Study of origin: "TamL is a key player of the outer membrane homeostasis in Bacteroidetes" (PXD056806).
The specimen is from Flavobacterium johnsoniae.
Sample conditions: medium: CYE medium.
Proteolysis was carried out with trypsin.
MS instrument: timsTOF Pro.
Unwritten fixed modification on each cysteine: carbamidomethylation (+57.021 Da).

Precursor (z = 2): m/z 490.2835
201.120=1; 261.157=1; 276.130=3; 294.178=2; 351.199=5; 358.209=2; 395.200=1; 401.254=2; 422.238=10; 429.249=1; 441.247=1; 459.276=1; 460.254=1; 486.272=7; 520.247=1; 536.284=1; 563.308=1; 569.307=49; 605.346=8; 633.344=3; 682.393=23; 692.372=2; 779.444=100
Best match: SLPIFAGFK (0.50); SLPLFAGFK (0.50)
Leucine and isoleucine cannot be told apart here.
Observed mass: 978.552 Da
Annotated peaks (top candidate): 294.178: y2, 351.199: y3, 422.238: y4, 569.307: y5, 682.393: y6, 779.444: y7, 201.120: b2, 261.157: IF internal, 358.209: PIF internal, 429.249: PIFA internal, 486.272: PIFAG internal